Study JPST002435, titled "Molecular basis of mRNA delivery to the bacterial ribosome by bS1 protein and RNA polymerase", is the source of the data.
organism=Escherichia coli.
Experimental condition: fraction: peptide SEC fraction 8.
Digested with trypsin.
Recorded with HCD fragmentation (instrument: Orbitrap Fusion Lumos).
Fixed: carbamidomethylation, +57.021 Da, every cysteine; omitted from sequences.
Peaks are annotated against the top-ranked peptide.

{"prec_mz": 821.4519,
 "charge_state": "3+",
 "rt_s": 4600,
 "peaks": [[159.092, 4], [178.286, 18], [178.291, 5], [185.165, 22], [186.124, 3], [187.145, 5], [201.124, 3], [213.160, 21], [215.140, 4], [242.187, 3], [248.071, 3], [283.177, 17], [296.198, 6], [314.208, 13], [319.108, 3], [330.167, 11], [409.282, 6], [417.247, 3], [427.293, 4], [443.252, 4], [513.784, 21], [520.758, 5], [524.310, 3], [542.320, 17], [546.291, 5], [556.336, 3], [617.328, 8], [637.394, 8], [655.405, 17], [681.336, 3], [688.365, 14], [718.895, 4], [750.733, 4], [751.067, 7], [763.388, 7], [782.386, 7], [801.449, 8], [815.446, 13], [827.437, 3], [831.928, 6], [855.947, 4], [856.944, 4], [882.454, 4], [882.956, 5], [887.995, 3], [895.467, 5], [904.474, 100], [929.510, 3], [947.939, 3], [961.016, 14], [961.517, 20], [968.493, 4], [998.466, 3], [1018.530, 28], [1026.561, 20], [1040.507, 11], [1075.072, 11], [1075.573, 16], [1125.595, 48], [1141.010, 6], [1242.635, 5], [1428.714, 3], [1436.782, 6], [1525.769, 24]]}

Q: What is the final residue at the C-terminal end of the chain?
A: Arginine (R)

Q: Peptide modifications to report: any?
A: The answer is no.

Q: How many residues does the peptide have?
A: 22 residues in total.

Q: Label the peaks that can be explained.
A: y3 (417.247) | y4 (546.291) | y5 (617.328) | y6 (688.365) | y7 (801.449) | y8 (929.510) | y9 (1026.561) | y9++ (513.784) | y11 (1242.635) | y12 (1428.714) | y13 (1525.769) | y13++ (763.388) | y14++ (827.437) | y15++ (855.947) | y16++ (904.474) | y17++ (961.016) | y18++ (1018.530) | y19++ (1075.072) | y20++ (1125.595) | y20+++ (750.733) | b2 (213.160) | b3 (314.208) | b4 (427.293) | b5 (542.320) | b6 (655.405) | b13 (1436.782) | b13++ (718.895) | b16++ (887.995) | y16-H2O++ (895.467) | b3-H2O (296.198) | b4-H2O (409.282) | b5-H2O (524.310) | b6-H2O (637.394) | a2 (185.165) | p-H2O+++ (815.446) | int(GK) (186.124) | int(TL-CO) (187.145) | int(VT) (201.124) | int(TL) (215.140) | int(PGK) (283.177) | int(TLD) (330.167) | int(TLDI) (443.252) | int(PGKPWD) (681.336) | imm(W) (159.092) | y20+++ M+1 (751.067) | y17++ M+1 (961.517) | y19++ M+1 (1075.573)

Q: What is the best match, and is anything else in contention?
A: IVTLDIPGKPWDTPQLAAELER [confident, 99%]